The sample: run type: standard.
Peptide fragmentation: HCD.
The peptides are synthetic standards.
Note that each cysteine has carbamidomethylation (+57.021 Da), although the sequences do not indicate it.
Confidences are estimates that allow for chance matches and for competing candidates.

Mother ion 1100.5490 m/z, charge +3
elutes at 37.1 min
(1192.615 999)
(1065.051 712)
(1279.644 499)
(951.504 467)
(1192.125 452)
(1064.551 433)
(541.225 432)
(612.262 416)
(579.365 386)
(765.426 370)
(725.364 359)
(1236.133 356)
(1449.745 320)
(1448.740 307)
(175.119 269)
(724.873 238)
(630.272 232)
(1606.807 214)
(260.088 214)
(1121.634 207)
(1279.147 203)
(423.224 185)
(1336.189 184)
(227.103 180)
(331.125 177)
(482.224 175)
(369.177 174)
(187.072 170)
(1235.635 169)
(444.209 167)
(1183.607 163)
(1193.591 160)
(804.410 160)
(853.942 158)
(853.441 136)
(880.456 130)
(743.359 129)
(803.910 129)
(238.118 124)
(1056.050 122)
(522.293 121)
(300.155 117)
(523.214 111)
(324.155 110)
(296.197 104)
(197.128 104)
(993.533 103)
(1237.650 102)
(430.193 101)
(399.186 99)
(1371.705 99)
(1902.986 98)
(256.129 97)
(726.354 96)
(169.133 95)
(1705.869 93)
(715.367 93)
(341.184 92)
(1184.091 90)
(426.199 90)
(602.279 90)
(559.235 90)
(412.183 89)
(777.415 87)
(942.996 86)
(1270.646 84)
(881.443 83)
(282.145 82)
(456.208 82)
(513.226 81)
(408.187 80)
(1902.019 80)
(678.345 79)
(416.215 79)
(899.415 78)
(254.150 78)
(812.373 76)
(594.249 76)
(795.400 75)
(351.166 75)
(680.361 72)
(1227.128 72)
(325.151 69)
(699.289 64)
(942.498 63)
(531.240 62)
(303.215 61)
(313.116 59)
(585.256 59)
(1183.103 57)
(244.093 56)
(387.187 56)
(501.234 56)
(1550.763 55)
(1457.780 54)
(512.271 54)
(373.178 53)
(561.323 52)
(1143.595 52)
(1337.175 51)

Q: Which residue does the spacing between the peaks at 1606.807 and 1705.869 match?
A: The step is 99.062; valine (V) has residue mass 99.068 and matches it.

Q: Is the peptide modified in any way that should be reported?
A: No.

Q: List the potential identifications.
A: EGLSGDALSSPSAPEPVVGTPDDKLDADYIKR
Match confidence: 99%
Next best: none

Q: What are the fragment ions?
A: 175.119 [y1+], 303.215 [y2+], 579.365 [y4+], 765.426 [y6+], 880.456 [y7+], 993.533 [y8+], 1121.634 [y9+], 561.323 [y9++], 1448.740 [y12+], 724.873 [y12++], 1606.807 [y14+], 803.910 [y14++], 1705.869 [y15+], 853.441 [y15++], 1902.019 [y17+], 951.504 [y17++], 1064.551 [y19++], 1143.595 [y21++], 1192.125 [y22++], 1235.635 [y23++], 1279.147 [y24++], 187.072 [b2+], 300.155 [b3+], 387.187 [b4+], 444.209 [b5+], 559.235 [b6+], 630.272 [b7+], 743.359 [b8+], 795.400 [y14-NH3++], 942.498 [y17-H2O++], 942.996 [y17-NH3++], 1056.050 [y19-NH3++], 1183.103 [y22-H2O++], 1183.607 [y22-NH3++], 1227.128 [y23-NH3++], 1270.646 [y24-NH3++], 282.145 [b3-H2O+], 369.177 [b4-H2O+], 426.199 [b5-H2O+], 541.225 [b6-H2O+], 612.262 [b7-H2O+], 812.373 [b9-H2O+], 899.415 [b10-H2O+], 416.215 [a5+], 531.240 [a6+], 602.279 [a7+], 715.367 [a8+], 169.133 [internal PV-CO], 197.128 [internal PV], 227.103 [internal PE], 238.118 [internal PSA-H2O], 244.093 [internal GDA], 256.129 [internal PSA], 260.088 [internal SGD], 296.197 [internal PVV], 324.155 [internal PEP], 331.125 [internal SGDA], 423.224 [internal PEPV], 456.208 [internal PDDK], 482.224 [internal PSAPE], 522.293 [internal PEPVV], 804.410 [y14++ M+1], 853.942 [y15++ M+1], 1065.051 [y19++ M+1], 1236.133 [y23++ M+1], 1279.644 [y24++ M+1], 1449.745 [y12+ M+1]

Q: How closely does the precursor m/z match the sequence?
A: Calc. m/z 1100.5474, error +1.4 ppm.